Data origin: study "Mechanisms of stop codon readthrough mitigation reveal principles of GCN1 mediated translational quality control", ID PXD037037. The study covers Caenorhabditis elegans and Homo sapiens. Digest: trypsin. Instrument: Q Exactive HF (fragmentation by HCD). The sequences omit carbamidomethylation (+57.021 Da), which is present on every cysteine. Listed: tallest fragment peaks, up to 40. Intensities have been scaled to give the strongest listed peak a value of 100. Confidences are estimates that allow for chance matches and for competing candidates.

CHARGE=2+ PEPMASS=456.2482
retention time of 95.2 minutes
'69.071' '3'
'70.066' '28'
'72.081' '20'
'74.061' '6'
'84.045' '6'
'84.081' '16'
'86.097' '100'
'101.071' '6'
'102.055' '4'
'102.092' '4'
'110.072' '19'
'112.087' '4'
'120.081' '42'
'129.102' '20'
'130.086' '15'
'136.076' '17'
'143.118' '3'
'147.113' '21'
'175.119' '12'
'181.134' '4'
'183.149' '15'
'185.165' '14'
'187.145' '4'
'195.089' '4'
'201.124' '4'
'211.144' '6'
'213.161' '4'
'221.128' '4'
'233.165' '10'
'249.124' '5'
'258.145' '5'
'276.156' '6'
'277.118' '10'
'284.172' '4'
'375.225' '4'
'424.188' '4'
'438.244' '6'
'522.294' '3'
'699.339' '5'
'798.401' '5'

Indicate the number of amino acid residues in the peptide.
The peptide is 7 residues long.

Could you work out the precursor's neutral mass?
Take the m/z, subtract 1.00728, multiply what remains by 2, and you get 910.482 Da.

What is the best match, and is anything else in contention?
IFEFVEK (0.99)

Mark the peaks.
86.097 (immonium L/I), 120.081 (immonium F), 147.113 (y1), 72.081 (immonium V), 129.102 (y1-18), 84.081 (immonium K-17), 130.086 (y1-17), 277.118 (FE internal), 233.165 (a2), 84.045 (immonium E-18), 276.156 (y2), 258.145 (y2-18), 798.401 (y6), 249.124 (FE-28 internal), 424.188 (FEF internal), 102.055 (immonium E), 375.225 (y3), 522.294 (y4)